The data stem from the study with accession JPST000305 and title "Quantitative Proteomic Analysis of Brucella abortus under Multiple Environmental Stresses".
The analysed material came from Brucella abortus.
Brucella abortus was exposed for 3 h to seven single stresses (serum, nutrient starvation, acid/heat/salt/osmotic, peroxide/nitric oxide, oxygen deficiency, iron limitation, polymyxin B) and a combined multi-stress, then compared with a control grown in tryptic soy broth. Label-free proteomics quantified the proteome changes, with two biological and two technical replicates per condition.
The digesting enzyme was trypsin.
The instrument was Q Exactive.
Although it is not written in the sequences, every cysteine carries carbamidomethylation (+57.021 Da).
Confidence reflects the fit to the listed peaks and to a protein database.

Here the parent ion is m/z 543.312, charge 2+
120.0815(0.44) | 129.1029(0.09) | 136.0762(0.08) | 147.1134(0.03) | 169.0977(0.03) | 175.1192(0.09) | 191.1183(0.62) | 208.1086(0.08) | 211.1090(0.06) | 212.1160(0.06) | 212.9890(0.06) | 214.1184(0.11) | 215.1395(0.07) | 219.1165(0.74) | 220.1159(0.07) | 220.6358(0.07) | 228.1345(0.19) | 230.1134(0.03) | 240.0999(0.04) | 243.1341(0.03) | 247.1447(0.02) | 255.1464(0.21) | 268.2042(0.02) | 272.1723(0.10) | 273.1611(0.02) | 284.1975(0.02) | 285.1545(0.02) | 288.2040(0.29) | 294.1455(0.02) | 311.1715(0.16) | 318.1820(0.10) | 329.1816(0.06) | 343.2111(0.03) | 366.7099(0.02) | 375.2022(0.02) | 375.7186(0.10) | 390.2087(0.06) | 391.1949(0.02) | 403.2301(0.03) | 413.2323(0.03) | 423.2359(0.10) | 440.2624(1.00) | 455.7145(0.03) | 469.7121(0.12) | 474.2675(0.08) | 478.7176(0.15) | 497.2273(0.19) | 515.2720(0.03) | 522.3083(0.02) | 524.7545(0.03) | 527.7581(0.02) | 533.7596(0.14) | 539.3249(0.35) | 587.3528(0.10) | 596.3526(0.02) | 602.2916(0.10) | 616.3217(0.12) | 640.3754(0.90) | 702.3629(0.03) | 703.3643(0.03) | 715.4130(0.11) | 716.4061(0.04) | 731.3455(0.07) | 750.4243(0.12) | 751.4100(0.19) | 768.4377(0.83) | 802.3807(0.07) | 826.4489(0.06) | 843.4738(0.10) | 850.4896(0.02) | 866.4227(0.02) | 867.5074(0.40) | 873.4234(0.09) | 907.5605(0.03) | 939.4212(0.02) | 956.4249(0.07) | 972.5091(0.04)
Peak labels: 440.2624 [y_4] | 640.3754 [y_6] | 768.4377 [y_7] | 191.1183 [a_2] | 120.0815 [immonium F] | 867.5074 [y_8] | 255.1464 [y_2-17] | 228.1345 [int(VQ)] | 751.4100 [y_7-17] | 311.1715 [int(VQT-18)] | 750.4243 [y_7-18] | 375.7186 [y_7-18(2+)] | 272.1723 [y_2] | 423.2359 [y_4-17] | 318.1820 [b_3] | 175.1192 [y_1] | 329.1816 [int(VQT)] | 343.2111 [y_3] | 230.1134 [int(QT)] | 169.0977 [int(PA)] | 375.2022 [int(FVQ)] | 522.3083 [y_5-17] | 247.1447 [int(FV)]
Rank 1: AFVQTVPAPR - secure
Chemical formula: C50H80N14O13 | Monoisotopic mass: 1084.6029 Da | Explained intensity: 57% | Cleavages seen: 7 of 9 | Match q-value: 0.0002 | Protein: DUF218 domain-containing protein (BruAb1_0103, Q57FR5) | Measured neutral mass: 1084.609 Da
Likely interfering peptide: VNAADTPWGR (2+), giving 214.1184 [b_2] | 285.1545 [b_3] | 515.2720 [y_4] | 616.3217 [y_5] | 731.3455 [y_6] | 802.3807 [y_7] | 873.4234 [y_8]